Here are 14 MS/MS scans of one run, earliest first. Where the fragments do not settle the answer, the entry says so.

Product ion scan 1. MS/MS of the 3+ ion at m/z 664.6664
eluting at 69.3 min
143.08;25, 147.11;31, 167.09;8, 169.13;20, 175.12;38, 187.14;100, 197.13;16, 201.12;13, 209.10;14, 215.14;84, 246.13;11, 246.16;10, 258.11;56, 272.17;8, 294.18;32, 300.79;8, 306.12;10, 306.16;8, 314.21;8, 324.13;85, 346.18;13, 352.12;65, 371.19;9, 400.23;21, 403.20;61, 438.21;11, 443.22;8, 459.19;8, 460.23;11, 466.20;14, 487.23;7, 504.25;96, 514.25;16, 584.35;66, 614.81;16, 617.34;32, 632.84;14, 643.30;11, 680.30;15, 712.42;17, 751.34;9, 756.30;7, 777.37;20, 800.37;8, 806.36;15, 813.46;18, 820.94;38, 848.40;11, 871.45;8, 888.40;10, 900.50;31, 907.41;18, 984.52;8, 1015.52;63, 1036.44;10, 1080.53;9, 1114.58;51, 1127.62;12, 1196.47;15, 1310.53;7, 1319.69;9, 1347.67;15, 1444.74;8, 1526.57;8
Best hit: [+27.9949]-EGHPVTSEPSRPEPAVFK
P(correct): 30%
Annotation:
mz,ion
147.11,y1
197.13,y3 2+
294.18,y2
324.13,a3
352.12,b3
514.25,internal-PVTSE
643.30,b12-NH3 2+
800.37,b15 2+
820.94,y15 2+
1127.62,y10
1444.74,y13

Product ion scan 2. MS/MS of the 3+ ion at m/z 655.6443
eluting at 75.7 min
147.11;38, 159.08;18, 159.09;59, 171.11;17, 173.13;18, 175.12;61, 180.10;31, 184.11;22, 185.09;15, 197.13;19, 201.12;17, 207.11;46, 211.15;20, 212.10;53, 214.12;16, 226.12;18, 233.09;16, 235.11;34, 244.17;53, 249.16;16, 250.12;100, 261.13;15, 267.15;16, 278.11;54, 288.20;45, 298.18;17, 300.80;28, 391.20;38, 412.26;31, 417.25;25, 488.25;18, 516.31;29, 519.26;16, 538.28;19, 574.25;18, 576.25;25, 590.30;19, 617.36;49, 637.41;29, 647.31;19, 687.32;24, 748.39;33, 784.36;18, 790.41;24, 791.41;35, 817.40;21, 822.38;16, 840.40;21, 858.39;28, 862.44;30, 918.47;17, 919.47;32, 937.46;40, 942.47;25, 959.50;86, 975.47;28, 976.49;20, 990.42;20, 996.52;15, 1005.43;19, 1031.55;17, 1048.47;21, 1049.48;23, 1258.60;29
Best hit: KDENSINGM[+15.9949]PNMTVELR as its M+1 isotope
P(correct): 99%
Annotation:
mz,ion
175.12,y1
226.12,b2-H2O
235.11,b4-H2O 2+
288.20,y2
417.25,y3
516.31,y4
574.25,b5
617.36,y5
687.32,b6
748.39,y6
858.39,b8
862.44,y7
942.47,y8-NH3
959.50,y8
1005.43,b9

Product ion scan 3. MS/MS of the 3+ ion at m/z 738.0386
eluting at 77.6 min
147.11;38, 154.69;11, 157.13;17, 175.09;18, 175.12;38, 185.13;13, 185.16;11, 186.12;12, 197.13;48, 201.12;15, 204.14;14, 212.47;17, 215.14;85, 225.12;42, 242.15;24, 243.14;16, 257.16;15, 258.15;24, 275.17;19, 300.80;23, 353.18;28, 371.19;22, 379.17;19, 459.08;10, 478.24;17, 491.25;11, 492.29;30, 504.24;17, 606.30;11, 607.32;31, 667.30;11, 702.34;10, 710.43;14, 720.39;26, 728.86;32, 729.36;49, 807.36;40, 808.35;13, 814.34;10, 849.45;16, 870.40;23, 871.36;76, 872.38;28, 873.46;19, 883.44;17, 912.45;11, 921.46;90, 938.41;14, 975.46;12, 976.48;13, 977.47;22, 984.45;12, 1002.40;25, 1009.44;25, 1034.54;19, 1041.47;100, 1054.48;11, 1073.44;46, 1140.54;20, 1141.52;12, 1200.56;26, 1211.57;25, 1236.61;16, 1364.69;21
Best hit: ELQPGSHVQSDK[+57.0215]EIDAFVR
P(correct): 70%
Annotation:
mz,ion
175.12,y1
215.14,a2
225.12,b2-H2O
243.14,b2
257.16,y2-NH3
353.18,b3-H2O
371.19,b3
379.17,internal-PGSH
478.24,internal-PGSHV
492.29,y4
606.30,internal-PGSHVQ
607.32,y5
849.45,y7
912.45,y16-H2O 2+
921.46,y16 2+
976.48,b9
1034.54,y8
1236.61,y10
1364.69,y11

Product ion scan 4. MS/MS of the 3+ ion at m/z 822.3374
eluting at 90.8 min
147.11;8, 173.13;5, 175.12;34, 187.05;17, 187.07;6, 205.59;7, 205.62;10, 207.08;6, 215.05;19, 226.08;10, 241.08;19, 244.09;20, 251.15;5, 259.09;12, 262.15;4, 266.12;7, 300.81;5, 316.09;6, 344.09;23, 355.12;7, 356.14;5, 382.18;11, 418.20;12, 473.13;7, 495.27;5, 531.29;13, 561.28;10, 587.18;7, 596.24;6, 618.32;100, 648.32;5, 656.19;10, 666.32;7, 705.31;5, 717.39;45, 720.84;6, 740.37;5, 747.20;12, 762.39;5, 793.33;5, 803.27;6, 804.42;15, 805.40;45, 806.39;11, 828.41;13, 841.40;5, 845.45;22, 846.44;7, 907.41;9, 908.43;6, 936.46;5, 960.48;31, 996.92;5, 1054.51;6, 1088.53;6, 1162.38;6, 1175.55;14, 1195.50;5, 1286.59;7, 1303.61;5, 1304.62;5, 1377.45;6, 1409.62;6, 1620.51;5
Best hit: C[+39.9949]AEENC[+57.0215]FMHQSQDQVSLNER
P(correct): 75%
Annotation:
mz,ion
175.12,y1
187.05,a2
215.05,b2
226.08,internal-EN-H2O
241.08,internal-EE-H2O
244.09,internal-EN
259.09,internal-EE
266.12,internal-HQ
316.09,a3
344.09,b3
418.20,y3
473.13,b4
531.29,y4
587.18,b5
618.32,y5
717.39,y6
720.84,y12 2+
747.20,b6
828.41,y7-NH3
845.45,y7
960.48,y8
996.92,y16 2+
1088.53,y9
1162.38,b9
1175.55,y10
1286.59,y11-NH3
1303.61,y11
1304.62,y11 iso1
1377.45,b11

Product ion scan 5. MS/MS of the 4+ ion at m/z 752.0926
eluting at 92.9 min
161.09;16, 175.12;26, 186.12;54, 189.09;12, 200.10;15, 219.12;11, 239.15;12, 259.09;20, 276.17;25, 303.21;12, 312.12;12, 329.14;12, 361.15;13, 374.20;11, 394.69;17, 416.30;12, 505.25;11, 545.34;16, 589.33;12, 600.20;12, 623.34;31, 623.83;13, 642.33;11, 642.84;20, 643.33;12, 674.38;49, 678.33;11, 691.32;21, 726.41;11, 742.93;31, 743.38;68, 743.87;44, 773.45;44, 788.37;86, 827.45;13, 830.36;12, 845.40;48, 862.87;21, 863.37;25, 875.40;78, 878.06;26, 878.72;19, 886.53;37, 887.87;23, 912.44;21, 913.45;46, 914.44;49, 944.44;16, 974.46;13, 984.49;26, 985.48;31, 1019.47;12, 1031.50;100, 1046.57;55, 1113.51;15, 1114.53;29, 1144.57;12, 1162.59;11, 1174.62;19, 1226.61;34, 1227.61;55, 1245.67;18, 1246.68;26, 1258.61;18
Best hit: TSGKPIAATMC[+57.0215]IGPEGDLHGVSPGEC[+57.0215]AVR + a calcium ion in place of two protons (+37.947 Da) (site open)
P(correct): 40%
Annotation:
mz,ion
161.09,a2
175.12,y1
189.09,b2
374.20,b4
394.69,y7 2+
505.25,y4
691.32,y6
726.41,b8
788.37,y7
827.45,b9
862.87,b17 2+
863.37,b17 2+ iso1
875.40,y8
878.06,y25 3+
887.87,y17 2+
974.46,y9
1031.50,y10

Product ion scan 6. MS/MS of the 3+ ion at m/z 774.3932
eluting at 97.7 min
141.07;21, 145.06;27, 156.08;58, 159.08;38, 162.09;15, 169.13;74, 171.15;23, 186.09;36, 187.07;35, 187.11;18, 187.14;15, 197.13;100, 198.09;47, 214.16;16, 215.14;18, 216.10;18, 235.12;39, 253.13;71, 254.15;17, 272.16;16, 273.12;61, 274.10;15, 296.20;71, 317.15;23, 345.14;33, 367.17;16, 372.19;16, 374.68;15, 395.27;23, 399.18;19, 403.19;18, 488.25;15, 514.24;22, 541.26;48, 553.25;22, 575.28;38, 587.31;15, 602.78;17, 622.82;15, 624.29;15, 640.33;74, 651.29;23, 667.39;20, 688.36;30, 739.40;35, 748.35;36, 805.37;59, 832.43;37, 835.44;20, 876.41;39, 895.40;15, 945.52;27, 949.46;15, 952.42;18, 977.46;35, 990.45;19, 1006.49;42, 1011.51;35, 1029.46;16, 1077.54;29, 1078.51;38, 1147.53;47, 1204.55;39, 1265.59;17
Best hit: VAGH[+57.0215]PDVVINNAAGNFISPSER
P(correct): 30%
Annotation:
mz,ion
488.25,y4
575.28,y5
587.31,b11 2+
622.82,b12 2+
688.36,y6
832.43,b8
835.44,y7
945.52,b9
949.46,y8
1006.49,y9
1077.54,y10

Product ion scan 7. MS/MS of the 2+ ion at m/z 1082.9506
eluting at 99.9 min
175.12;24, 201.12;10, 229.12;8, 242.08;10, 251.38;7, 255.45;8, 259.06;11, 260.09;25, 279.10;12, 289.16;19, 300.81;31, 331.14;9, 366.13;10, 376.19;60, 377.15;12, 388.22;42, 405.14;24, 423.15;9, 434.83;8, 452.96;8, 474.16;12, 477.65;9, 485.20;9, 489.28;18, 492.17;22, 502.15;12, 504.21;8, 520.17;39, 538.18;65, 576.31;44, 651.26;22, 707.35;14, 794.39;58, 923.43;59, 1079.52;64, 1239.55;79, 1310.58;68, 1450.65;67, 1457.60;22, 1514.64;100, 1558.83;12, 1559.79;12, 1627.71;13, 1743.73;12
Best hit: N[+0.9840]GSYDIGM[+15.9949]AC[+57.0215]GVESMSLSNR
P(correct): 98%
Annotation:
mz,ion
175.12,y1
201.12,internal-SL
229.12,internal-DI
242.08,b3-H2O
260.09,b3
279.10,internal-YD
289.16,y2
366.13,internal-SYD
376.19,y3
405.14,b4-H2O
423.15,b4
489.28,y4
520.17,b5-H2O
538.18,b5
576.31,y5
651.26,b6
707.35,y6
794.39,y7
923.43,y8
1079.52,y10
1239.55,y11
1310.58,y12
1450.65,y14-CH4SO
1457.60,y13
1514.64,y14
1627.71,y15

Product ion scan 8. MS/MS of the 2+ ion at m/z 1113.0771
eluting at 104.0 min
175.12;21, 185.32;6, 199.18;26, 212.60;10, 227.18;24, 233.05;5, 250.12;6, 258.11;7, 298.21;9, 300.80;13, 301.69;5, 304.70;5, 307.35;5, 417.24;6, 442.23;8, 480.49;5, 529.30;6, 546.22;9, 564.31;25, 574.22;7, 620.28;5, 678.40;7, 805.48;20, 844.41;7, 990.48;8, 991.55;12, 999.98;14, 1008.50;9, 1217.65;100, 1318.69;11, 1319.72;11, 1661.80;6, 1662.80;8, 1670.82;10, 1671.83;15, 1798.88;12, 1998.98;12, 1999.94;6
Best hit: IIAEGAN[-17.0265]GPTTPEADKIFLER
P(correct): 70%
Annotation:
mz,ion
175.12,y1
199.18,a2
227.18,b2
258.11,internal-AEG
298.21,b3
564.31,y4
805.48,y6
990.48,b11-H2O
991.55,y8
999.98,y19 2+
1008.50,b11
1217.65,y10
1318.69,y11
1670.82,y15
1671.83,y15 iso1
1798.88,y17
1998.98,y19

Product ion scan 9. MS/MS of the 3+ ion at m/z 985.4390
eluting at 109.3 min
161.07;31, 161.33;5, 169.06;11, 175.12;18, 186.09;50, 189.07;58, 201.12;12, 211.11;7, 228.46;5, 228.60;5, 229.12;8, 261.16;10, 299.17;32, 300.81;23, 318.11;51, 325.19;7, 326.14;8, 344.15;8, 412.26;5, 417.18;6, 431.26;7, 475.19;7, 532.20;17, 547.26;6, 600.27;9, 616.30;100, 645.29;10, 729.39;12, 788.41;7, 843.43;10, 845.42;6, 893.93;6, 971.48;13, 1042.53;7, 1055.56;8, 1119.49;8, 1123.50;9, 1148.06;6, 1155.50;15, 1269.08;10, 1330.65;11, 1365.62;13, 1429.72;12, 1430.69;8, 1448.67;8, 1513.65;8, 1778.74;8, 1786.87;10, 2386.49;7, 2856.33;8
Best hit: GMEVDIASGMAIEHM[+15.9949]C[+57.0215]YAQNIPTQDR as its M+1 isotope
P(correct): 75%
Next best: GMEVDIASGM[+15.9949]AIEHMC[+57.0215]YAQNIPTQDR as its M+1 isotope (confidence 20%)
Positional isomers that this scan does not fully resolve.
Annotation (first sequence):
mz,ion
161.07,a2
175.12,y1
189.07,b2
201.12,internal-EV-CO
211.11,internal-EV-H2O
229.12,internal-EV
318.11,b3
325.19,internal-NIP
326.14,internal-EVD-H2O
344.15,internal-EVD
417.18,b4
475.19,internal-MEVD
532.20,b5
616.30,y5
645.29,b6
729.39,y6
843.43,y7
971.48,y8
1042.53,y9
1119.49,y19 2+
1269.08,y22 2+
1365.62,y11
1448.67,y25 2+
1778.74,y14

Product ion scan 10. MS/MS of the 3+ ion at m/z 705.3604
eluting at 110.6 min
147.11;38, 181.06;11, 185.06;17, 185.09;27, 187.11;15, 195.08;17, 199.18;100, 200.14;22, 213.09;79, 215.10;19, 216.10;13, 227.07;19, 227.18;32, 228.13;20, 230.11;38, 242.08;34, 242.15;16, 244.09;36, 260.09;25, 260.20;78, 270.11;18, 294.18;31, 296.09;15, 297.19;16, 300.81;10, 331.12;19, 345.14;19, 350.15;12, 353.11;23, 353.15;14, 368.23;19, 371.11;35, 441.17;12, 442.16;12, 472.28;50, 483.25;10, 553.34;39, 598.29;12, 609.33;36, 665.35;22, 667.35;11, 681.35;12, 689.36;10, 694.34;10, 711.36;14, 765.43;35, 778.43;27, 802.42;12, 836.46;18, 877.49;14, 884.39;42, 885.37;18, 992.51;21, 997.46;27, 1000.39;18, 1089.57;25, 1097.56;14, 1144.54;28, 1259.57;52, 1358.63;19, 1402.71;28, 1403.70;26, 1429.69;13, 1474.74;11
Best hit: TQDPAKAPN[+0.9840]TPDVLEIEFK
P(correct): 95%
Annotation:
mz,ion
147.11,y1
213.09,b2-NH3
230.11,b2
294.18,y2
297.19,internal-PAK
345.14,b3
368.23,internal-PAKA
665.35,y5
694.34,b7-H2O
778.43,y6
877.49,y7
1089.57,y9
1402.71,y12

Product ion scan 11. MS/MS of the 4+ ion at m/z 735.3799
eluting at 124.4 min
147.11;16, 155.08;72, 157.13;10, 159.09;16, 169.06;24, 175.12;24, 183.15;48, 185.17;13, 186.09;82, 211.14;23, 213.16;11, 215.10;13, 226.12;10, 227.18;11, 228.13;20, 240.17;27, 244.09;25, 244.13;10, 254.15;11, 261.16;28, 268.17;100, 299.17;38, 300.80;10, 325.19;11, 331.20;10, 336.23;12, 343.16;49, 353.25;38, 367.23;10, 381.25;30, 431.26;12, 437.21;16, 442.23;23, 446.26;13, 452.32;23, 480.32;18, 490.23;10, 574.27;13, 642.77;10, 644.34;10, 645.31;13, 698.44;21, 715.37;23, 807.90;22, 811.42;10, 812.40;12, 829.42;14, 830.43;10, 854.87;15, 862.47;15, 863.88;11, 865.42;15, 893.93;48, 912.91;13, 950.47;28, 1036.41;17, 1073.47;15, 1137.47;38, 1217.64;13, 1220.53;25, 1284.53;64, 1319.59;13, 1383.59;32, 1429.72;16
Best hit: GQILTMANPIIGN[+0.9840]GGAPDTTARDELGLNK
P(correct): 98%
Annotation:
mz,ion
147.11,y1
169.06,b2-NH3
186.09,b2
226.12,internal-GAP
244.13,y2-NH3
261.16,y2
299.17,b3
325.19,internal-NPI
343.16,internal-IGN[+0.9840]G
381.25,internal-PIIG
431.26,y4
644.34,b6
715.37,b7
807.90,y16 2+
811.42,b8-H2O
812.40,b8-NH3
829.42,b8
865.42,y17 2+
893.93,y18 2+
950.47,y19 2+
1217.64,y11
1429.72,y13

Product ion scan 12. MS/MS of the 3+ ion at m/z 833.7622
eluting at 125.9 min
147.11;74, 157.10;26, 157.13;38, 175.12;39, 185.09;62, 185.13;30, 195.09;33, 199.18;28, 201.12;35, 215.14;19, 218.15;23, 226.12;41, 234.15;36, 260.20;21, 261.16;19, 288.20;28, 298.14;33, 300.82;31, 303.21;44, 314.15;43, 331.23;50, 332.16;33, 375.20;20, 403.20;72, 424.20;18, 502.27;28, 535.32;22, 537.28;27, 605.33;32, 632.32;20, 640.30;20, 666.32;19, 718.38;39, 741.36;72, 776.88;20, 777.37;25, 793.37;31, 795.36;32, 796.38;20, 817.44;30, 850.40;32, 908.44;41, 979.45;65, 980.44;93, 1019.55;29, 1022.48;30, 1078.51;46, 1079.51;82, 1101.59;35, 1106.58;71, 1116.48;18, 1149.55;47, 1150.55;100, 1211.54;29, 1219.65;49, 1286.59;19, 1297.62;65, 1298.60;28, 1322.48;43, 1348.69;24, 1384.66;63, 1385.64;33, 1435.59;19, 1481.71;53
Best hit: TANHLEELN[+0.9840]KELSDIQQGFLAK
P(correct): 60%
Next best: TANHLEELNKELSDIQQGFLAK as its M+1 isotope (confidence 30%)
Either deamidation, or the instrument picked a heavier isotope.
Annotation (first sequence):
mz,ion
147.11,y1
201.12,y2-NH3
218.15,y2
331.23,y3
424.20,b4
535.32,y5
537.28,b5
666.32,b6
777.37,b7-H2O
795.36,b7
908.44,b8
1019.55,y9
1106.58,y10
1219.65,y11
1348.69,y12

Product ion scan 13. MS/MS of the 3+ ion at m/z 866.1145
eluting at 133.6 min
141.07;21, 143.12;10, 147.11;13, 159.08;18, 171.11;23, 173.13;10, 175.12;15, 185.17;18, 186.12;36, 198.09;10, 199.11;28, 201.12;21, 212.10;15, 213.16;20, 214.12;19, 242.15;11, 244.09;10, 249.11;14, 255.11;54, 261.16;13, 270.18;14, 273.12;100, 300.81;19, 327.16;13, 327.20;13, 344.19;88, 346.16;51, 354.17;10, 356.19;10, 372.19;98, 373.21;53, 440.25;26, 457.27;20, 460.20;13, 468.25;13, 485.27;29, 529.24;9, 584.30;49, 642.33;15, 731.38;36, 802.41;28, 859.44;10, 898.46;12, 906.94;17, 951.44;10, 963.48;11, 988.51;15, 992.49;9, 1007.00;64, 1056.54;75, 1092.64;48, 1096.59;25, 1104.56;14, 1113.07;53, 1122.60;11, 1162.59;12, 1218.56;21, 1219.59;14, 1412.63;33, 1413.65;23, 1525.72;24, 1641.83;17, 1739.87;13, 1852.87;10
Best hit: GTNVIVSLSSILH[+57.0215]DDKEFPNPEK
P(correct): 90%
Annotation:
mz,ion
141.07,b2-H2O
147.11,y1
159.08,b2
173.13,internal-SL-CO
185.17,internal-VI-CO
186.12,internal-NV-CO
201.12,internal-SL
212.10,internal-PN
213.16,internal-VI
214.12,internal-NV
255.11,b3-H2O
273.12,b3
327.20,internal-NVI
344.19,a4
354.17,b4-H2O
372.19,b4
373.21,y3
457.27,a5
468.25,b5-NH3
485.27,b5
584.30,y5
731.38,y6
906.94,y15 2+
963.48,y16 2+
988.51,y8
1056.54,y18 2+
1104.56,y19-NH3 2+
1113.07,y19 2+
1218.56,y10
1412.63,y11
1525.72,y12

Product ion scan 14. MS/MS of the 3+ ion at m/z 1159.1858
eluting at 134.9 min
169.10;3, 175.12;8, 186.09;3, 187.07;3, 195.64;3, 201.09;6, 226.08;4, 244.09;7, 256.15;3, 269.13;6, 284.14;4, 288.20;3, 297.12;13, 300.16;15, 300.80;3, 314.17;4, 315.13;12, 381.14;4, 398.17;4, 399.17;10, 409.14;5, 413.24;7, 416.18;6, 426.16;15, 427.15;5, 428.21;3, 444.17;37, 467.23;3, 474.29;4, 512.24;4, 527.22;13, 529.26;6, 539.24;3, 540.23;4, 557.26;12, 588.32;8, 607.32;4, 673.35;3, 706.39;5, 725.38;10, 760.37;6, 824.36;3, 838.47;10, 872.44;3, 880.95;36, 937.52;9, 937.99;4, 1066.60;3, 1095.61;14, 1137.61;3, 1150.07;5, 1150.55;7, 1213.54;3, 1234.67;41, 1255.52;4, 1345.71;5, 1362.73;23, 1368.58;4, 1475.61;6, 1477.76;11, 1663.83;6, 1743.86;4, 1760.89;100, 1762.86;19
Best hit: DAILLTDAFDFSDHC[+57.0215]LNSALGC[+57.0215]YDGHVYER as its M+1 isotope
P(correct): 70%
Next best: DAILLTDAFDFSDHC[+57.0215]LN[+0.9840]SALGC[+57.0215]YDGHVYER (confidence 20%)
Either deamidation, or the instrument picked a heavier isotope.
Annotation (first sequence):
mz,ion
175.12,y1
187.07,b2
300.16,b3
413.24,b4
467.23,y3
760.37,y6
1255.52,y10

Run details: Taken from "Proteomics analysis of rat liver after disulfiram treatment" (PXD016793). Source organism: Rattus norvegicus. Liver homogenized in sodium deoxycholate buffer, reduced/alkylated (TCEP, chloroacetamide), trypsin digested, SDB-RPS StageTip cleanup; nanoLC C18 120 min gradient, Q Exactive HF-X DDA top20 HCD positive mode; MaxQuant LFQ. Recorded for this sample: strain: Sprague-Dawley; material: liver; treatment: none (standard diet alone); dose: 0 mg/kg body weight; medium: standard diet; time: 12 weeks. Protease: trypsin. Fragmentation by HCD.